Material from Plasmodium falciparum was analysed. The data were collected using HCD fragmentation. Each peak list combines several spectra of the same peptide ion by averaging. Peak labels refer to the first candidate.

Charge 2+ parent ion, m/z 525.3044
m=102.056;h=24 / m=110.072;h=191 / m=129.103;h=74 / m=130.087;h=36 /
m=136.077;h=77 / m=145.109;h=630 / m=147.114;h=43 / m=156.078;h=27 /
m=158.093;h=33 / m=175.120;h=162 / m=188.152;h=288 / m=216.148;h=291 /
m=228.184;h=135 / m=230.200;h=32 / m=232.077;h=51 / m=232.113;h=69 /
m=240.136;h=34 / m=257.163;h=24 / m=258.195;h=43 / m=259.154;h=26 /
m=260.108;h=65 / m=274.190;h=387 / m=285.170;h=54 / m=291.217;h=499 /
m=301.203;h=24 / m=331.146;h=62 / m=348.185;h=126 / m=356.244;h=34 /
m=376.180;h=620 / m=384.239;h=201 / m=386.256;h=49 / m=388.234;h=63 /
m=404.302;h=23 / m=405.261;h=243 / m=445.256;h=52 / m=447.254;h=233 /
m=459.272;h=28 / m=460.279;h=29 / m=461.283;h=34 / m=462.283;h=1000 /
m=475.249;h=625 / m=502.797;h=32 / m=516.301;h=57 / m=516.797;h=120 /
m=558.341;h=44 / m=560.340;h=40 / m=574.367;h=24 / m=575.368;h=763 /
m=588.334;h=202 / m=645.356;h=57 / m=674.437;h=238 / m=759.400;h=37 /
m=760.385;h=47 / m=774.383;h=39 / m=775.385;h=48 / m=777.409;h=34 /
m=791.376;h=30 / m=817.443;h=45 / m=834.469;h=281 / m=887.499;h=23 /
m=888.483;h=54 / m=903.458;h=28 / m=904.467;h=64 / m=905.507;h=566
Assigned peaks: 291.22 = y1 | 405.26 = y2 | 462.28 = y3 | 575.37 = y4 | 674.44 = y5 | 834.47 = y6 | 216.15 = b1 | 376.18 = b2 | 475.25 = b3 | 588.33 = b4 | 645.36 = b5 | 759.40 = b6 | 274.19 = y1-NH3 | 388.23 = y2-NH3 | 445.26 = y3-NH3 | 558.34 = y4-NH3 | 817.44 = y6-NH3 | 188.15 = a1 | 348.19 = a2 | 447.25 = a3 | 560.34 = a4 | 516.30 = precursor-H2O²⁺ | 516.80 = precursor-NH3²⁺ | 232.11 = internal-C(+57.02)V-CO | 260.11 = internal-C(+57.02)V | 145.11 = cleaved tag
Ranking:
* (+144.10)-AC(+57.02)VIGNK(+144.10): 99%
Chemical formula: C39[13C]6H80N12[15N]2O12S
Explained intensity: 74%
Stretches of unproven order: none